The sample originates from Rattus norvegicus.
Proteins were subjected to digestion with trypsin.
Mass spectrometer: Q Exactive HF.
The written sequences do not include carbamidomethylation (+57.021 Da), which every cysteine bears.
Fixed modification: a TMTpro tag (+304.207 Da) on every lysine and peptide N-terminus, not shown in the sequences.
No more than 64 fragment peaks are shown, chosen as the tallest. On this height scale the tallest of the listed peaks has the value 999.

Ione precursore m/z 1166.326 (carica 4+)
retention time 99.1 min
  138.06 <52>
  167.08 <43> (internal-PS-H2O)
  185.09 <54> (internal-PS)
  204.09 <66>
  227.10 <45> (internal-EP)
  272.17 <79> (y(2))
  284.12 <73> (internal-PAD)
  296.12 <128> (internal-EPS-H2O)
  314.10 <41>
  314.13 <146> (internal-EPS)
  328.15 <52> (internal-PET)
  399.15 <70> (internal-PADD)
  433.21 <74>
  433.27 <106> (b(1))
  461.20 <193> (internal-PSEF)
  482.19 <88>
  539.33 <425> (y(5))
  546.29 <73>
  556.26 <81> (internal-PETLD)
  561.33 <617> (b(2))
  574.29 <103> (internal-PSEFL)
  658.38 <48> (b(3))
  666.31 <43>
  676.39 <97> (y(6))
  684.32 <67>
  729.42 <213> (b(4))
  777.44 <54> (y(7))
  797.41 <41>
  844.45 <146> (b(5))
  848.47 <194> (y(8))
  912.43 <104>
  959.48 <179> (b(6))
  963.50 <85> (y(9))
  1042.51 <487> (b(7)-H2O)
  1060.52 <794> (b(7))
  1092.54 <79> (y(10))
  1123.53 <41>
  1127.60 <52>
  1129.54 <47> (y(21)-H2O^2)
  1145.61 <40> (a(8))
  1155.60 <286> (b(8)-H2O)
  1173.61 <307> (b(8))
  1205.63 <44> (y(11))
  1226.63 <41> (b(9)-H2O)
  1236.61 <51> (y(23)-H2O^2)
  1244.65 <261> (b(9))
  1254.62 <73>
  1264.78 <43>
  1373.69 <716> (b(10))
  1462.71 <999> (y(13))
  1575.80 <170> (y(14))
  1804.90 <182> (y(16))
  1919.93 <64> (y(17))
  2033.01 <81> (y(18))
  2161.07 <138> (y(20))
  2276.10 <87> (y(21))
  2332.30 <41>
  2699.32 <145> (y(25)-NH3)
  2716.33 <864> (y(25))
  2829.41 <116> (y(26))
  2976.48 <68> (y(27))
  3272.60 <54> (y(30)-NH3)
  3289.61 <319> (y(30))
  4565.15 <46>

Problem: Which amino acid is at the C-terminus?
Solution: Arginine (R).

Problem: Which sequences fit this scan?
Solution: QQPADDTIAEPSEFLPETLDGALDTQLPCLEDATHPGLPR
How sure: confident

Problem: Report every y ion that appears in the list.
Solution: y2, y5, y6, y7, y8, y9, y10, y11, y13, y14, y16, y17, y18, y20, y21, y25, y26, y27 and y30.

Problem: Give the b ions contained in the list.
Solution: b1, b2, b3, b4, b5, b6, b7, b8, b9 and b10.

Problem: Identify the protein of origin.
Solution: protein-serine/threonine phosphatase (Ssh1, A0A8I6B0P9), residues 460 to 499 (not unique: other genes encoding it, 1).

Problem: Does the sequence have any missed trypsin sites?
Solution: It has none.